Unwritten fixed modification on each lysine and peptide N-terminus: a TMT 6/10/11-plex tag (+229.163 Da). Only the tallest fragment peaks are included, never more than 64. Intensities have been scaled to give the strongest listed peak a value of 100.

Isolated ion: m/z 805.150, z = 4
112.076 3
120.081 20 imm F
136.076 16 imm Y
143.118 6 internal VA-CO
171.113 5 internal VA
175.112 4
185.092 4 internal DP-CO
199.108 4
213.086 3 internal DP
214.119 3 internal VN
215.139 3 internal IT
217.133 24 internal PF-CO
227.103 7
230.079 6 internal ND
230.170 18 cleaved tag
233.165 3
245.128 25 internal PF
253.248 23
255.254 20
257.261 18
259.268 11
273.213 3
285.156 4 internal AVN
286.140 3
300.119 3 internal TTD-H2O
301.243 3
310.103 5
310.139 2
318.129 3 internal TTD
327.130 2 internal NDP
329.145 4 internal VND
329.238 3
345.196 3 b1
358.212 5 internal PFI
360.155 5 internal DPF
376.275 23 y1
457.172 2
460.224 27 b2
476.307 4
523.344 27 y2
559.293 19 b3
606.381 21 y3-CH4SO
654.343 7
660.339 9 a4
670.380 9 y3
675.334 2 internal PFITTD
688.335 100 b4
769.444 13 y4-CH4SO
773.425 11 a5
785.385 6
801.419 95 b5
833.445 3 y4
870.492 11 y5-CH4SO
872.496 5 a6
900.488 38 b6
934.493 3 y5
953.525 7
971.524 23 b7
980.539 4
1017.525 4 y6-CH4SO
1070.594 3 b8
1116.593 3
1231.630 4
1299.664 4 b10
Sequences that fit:
1. DDVELVAVNDPFITTDYM[Oxidation]TYM[Oxidation]FK: near certain
Formula: C140[13C]8H223N27[15N]2O46S2; Monoisotopic mass: 3216.5653 Da; Matched intensity: 80%; Measured neutral mass: 3216.571 Da; Order taken from the database: N9-D10, P11-M18

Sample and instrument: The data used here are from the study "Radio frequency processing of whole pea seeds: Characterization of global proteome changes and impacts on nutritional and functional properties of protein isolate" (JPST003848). Taxon: Lathyrus oleraceus subsp. oleraceus. Recorded for this sample: material: seed protein isolate. Digestion was done with trypsin. Acquisition was done on Q Exactive.